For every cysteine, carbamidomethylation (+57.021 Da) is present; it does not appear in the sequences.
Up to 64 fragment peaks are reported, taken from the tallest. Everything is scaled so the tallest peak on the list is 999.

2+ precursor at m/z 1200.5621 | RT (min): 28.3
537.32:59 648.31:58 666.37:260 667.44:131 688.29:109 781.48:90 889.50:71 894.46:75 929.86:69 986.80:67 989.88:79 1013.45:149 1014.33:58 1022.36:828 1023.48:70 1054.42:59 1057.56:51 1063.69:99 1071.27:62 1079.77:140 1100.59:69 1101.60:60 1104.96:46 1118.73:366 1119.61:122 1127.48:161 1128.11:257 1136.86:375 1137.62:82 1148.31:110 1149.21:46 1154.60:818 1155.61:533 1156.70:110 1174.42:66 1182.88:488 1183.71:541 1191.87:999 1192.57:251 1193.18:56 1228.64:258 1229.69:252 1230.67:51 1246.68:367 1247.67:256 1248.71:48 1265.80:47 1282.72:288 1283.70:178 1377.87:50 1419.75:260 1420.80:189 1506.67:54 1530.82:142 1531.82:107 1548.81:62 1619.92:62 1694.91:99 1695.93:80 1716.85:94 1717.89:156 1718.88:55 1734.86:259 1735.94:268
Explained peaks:
537.32: y4
666.37: y5
781.48: y6
894.46: y7
1057.56: y8
1154.60: y9
1282.72: y10
1419.75: y11
1694.91: y13
986.80: y15^2
1022.36: y16^2
1079.77: y17^2
1246.68: b10
1506.67: b12
1619.92: b13
1734.86: b14
648.31: y5-H2O
1265.80: y10-NH3
1530.82: y12-NH3
688.29: b6-H2O
1100.59: b9-H2O
1228.64: b10-H2O
1716.85: b14-H2O
1717.89: b14-NH3
1118.73: b9 or b18-H2O^2
1191.87: p-H2O^2
667.44: y5 iso1
1155.61: y9 iso1
1247.67: b10 iso1
1283.70: y10 iso1
1420.80: y11 iso1
1531.82: y12-NH3 iso1
1695.93: y13 iso1
1718.88: b14-NH3 iso1
1735.94: b14 iso1
Leading candidate: ELDANYFQHKPYLDEFNEK (near certain, 99%)
Mods: none | Molecular formula: C110H154N26O35 | Calculated mass: 2399.1070 Da | Precursor error: +1.1 ppm | Backbone bonds with an ion: 12 of 18 | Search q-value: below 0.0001 | Precursor neutral mass: 2399.110 Da

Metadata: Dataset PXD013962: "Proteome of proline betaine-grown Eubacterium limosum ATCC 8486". Source organism: Eubacterium limosum. Recorded for this sample: strain: ATCC 8486; material: cells; medium: defined medium with 50 mM proline betaine; treatment: growth substrate proline betaine. The sample was digested using trypsin. The instrument used was Orbitrap Fusion. Fragment tolerance: 0.5 m/z.